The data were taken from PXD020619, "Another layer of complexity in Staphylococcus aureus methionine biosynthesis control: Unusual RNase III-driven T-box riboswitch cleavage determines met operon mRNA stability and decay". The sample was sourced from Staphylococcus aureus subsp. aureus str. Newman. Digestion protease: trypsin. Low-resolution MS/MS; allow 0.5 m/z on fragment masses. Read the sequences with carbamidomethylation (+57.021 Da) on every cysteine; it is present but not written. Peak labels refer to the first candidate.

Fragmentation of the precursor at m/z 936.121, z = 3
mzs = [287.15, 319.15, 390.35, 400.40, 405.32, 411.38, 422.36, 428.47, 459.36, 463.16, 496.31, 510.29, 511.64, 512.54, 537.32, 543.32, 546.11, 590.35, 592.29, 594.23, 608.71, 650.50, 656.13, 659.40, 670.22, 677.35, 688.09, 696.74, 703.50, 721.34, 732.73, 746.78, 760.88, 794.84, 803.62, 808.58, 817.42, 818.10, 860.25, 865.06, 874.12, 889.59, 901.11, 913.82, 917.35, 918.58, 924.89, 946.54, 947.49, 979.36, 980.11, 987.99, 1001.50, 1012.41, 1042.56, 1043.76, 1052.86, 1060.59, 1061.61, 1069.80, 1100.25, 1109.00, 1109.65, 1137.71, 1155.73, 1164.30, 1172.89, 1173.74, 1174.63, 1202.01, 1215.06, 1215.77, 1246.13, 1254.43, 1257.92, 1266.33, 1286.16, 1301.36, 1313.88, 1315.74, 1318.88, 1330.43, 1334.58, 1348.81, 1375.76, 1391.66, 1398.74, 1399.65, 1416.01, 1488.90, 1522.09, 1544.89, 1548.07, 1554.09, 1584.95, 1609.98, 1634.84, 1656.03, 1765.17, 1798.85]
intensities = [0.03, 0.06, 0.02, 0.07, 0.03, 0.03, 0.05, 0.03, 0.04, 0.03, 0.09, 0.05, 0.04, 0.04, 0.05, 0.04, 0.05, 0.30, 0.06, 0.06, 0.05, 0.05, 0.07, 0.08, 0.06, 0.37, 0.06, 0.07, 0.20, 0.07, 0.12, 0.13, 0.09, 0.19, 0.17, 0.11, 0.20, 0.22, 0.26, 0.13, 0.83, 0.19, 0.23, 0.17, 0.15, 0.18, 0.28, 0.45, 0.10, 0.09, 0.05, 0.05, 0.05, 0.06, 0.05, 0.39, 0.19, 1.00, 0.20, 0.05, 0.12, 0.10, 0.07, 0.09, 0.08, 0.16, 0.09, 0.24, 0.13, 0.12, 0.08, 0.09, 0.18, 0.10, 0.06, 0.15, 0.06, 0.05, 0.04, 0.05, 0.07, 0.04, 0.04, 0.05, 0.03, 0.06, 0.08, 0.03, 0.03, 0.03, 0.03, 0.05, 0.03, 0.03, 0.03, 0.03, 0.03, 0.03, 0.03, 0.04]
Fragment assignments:
405.32  y3
590.35  y5
592.29  b5
703.50  y6
721.34  b6
760.88  b12 2+
808.58  b13-H2O 2+
817.42  b13 2+
865.06  b14-H2O 2+
874.12  b14 2+
889.59  y8
917.35  y23 3+
946.54  y9
947.49  y9 13C
979.36  b17-H2O 2+ or y17 2+
987.99  b17 2+
1042.56  y10-H2O
1043.76  y18 2+
1052.86  b18 2+
1060.59  y10
1061.61  y10 13C
1100.25  b19-H2O 2+
1109.00  b19 2+
1137.71  b20 2+
1155.73  y11-H2O
1172.89  y20 2+
1173.74  y11
1174.63  y11 13C
1202.01  b21 2+
1254.43  y21 2+
1266.33  b22 2+
1318.88  y22 2+
1391.66  b11
1398.74  y13-NH3
1399.65  y13-NH3 13C
1544.89  y14
Likeliest peptide: GLEYEEKRQEEELLNGGEIGQETR
How sure: 0.99
Calculated mass: 2805.3417 Da | Explained intensity: 56% | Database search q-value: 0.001 | Source protein: Aspartyl/glutamyl-tRNA(Asn/Gln) amidotransferase subunit B (gatB, A6QIC7) | Position in protein: 223-246 | Order taken from the database: K7-E10, T23-R24